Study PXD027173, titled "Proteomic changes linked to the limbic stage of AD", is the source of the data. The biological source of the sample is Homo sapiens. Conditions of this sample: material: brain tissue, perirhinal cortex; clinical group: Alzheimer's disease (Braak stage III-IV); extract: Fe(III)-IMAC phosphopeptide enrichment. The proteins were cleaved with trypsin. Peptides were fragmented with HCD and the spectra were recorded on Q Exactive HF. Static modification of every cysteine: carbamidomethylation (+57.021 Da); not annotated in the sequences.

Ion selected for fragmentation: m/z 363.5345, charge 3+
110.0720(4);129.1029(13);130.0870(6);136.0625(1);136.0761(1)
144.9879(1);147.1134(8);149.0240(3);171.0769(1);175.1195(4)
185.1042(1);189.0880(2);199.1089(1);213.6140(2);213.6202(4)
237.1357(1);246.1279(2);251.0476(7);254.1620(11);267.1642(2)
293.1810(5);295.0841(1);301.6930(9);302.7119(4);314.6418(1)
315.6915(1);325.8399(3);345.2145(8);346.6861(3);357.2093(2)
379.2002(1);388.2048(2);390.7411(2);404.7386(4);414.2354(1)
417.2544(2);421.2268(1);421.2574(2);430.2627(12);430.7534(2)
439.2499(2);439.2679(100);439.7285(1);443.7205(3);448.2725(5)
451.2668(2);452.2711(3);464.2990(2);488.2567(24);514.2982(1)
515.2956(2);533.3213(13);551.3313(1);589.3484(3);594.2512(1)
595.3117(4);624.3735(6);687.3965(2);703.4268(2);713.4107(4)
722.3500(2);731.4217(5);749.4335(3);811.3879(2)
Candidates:
  IPRPLS(ph)PTK [65%]
  LPRPLS(ph)PTK [35%]
Precursor neutral mass: 1087.582 Da
Ions assigned, assuming the first: 147.1134 (y1); 345.2145 (y3); 722.3500 (y6); 439.7285 (y7^2); 488.2567 (y8^2); 325.8399 (y8^3); 464.2990 (b4); 421.2268 (b7^2); 129.1029 (y1-H2O); 130.0870 (y1-NH3); 414.2354 (y4-H3PO4); 624.3735 (y6-H3PO4); 390.7411 (y7-H3PO4^2); 439.2679 (y8-H3PO4^2); 175.1195 (b3-H2O^2); 199.1089 (internal-PT); 254.1620 (internal-PR)